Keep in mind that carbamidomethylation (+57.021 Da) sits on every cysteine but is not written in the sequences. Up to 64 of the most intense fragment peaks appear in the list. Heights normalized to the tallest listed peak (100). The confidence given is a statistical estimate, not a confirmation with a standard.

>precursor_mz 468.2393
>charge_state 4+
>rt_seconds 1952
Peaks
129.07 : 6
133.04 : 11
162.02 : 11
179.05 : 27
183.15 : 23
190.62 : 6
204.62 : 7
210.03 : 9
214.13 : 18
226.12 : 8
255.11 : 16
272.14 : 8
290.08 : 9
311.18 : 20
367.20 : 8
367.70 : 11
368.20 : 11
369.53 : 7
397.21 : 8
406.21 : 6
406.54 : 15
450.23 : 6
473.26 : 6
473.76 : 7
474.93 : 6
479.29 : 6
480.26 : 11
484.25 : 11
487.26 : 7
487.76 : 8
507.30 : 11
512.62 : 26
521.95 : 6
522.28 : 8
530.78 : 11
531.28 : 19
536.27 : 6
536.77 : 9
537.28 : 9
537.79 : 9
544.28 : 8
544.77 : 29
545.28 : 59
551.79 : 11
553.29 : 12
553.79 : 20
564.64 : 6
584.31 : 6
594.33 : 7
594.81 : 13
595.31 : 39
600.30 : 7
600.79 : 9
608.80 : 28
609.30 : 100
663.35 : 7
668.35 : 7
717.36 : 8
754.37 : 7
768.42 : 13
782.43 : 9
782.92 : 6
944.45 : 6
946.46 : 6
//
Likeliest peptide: RGPPVSCIKRDSPIQC
Reliability: 0.99
Monoisotopic mass: 1868.9349 Da
Mass error: -3.6 ppm
Matched intensity: 19%
From protein: Lactotransferrin (LTF, P02788)
Species: Homo sapiens
Residues whose order the peaks leave open: R1-G2, I8-P13
Fragment matches: {"y1": 179.05, "b2": 214.13, "b3": 311.18, "b4^2": 204.62, "b5": 507.30, "b6": 594.33, "b7": 754.37, "b13^3": 484.25, "b14^2": 782.43, "b14^3": 521.95, "b15^3": 564.64, "y2-17": 290.08, "b12-18^2": 668.35, "b13-17^2": 717.36, "imm(C(cam))": 133.04}

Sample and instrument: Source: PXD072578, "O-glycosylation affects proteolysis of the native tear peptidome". In terms of species, the sample is from Homo sapiens. Sample details: material: tear fluid; extract: endogenous peptides (10 kDa filtrate). The analysis was done without digesting the sample with a protease. Spectra were acquired by HCD fragmentation; the instrument was Orbitrap Eclipse.